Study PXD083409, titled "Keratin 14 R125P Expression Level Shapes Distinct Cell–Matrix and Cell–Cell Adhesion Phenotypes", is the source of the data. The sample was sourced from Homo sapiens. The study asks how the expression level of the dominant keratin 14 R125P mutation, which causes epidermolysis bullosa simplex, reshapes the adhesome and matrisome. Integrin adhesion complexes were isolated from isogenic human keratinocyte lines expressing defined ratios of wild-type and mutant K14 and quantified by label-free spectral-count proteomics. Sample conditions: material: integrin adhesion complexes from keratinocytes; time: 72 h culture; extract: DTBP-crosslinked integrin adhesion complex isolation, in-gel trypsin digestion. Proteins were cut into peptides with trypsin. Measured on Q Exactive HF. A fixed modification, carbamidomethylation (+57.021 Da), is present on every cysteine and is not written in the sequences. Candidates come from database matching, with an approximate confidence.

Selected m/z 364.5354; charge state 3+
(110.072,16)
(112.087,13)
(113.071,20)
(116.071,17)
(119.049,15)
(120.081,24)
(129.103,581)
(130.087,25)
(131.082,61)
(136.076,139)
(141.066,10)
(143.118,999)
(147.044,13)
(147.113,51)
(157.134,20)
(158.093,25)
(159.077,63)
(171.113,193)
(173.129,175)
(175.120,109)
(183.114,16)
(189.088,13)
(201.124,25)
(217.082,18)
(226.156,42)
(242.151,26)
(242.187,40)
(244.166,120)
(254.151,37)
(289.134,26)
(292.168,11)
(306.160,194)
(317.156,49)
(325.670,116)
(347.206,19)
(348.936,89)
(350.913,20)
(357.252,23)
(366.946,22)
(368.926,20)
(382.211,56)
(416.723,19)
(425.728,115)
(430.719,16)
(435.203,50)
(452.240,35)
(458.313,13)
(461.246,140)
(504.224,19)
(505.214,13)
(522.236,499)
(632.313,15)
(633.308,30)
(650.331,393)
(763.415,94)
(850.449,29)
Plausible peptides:
* GLASLKSEMR (prob. 0.99)
Modifications: none; Chemical formula: C45H82N14O15S; Calculated monoisotopic mass: 1090.5805 Da; Mass error: +3.6 ppm; Matched intensity: 73%; Backbone bonds with an ion: 8 of 9; Species: Homo sapiens; Measured neutral mass: 1090.584 Da; Order taken from the database: G1-L2
Identified fragments:
(110.072,16) = none
(112.087,13) = imm R-NH3
(113.071,20) = none
(116.071,17) = none
(119.049,15) = none
(120.081,24) = none
(129.103,581) = none
(130.087,25) = none
(131.082,61) = int. AS-CO
(136.076,139) = none
(141.066,10) = int. AS-H2O
(143.118,999) = a2
(147.044,13) = none
(147.113,51) = none
(157.134,20) = none
(158.093,25) = y1-NH3
(159.077,63) = int. AS
(171.113,193) = b2
(173.129,175) = int. SL-CO
(175.120,109) = y1
(183.114,16) = int. SL-H2O
(189.088,13) = int. SE-CO
(201.124,25) = int. SL
(217.082,18) = int. SE
(226.156,42) = none
(242.151,26) = b3
(242.187,40) = int. LK
(244.166,120) = none
(254.151,37) = none
(289.134,26) = y2-NH3
(292.168,11) = none
(306.160,194) = y2
(317.156,49) = y5-NH3(2+)
(325.670,116) = y5(2+)
(347.206,19) = none
(348.936,89) = none
(350.913,20) = none
(357.252,23) = none
(366.946,22) = none
(368.926,20) = none
(382.211,56) = y6(2+)
(416.723,19) = y7-H2O(2+)
(425.728,115) = y7(2+)
(430.719,16) = none
(435.203,50) = y3
(452.240,35) = y8-H2O(2+)
(458.313,13) = none
(461.246,140) = y8(2+)
(504.224,19) = y4-H2O
(505.214,13) = y4-NH3
(522.236,499) = y4
(632.313,15) = none
(633.308,30) = y5-NH3
(650.331,393) = y5
(763.415,94) = y6
(850.449,29) = y7